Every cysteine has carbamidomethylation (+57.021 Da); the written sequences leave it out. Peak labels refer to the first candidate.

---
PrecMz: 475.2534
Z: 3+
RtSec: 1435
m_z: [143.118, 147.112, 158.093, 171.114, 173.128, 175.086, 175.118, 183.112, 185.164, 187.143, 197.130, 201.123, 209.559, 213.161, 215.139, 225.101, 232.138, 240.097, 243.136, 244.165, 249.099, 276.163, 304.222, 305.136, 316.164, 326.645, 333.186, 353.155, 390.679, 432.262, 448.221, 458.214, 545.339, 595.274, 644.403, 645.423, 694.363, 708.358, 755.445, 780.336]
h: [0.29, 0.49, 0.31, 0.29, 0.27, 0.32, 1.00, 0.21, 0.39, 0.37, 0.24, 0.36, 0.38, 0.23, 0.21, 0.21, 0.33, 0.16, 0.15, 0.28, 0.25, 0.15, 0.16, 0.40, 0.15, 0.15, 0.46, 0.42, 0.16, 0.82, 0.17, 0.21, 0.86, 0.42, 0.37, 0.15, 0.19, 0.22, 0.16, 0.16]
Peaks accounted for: 175.118 y1 +R; 333.186 y3 +AS; 432.262 y4 +V; 545.339 y5 +L; 644.403 y6 +V; 225.101 b2 +HS; 353.155 b3 +Q; 326.645 b5++ +PW[Oxidation]; 780.336 b6 +Q; 390.679 b6++; 158.093 y1-NH3; 316.164 y3-NH3; 755.445 y7-NH3; 143.118 int(VA-CO); 171.114 int(VA); 185.164 int(VL-CO); 213.161 int(VL)
Best candidate: HSQPW[Oxidation]QVLVASR
Estimated confidence: 70%
Close rivals: HSQP[Oxidation]WQVLVASR - 5%; something else - 25%

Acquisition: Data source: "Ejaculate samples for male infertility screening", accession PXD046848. Sampled organism(s): Homo sapiens. Experimental condition: material: seminal plasma; clinical group: healthy normozoospermic fertile. Digestion of the proteins employed trypsin. Data were collected on Q Exactive HF.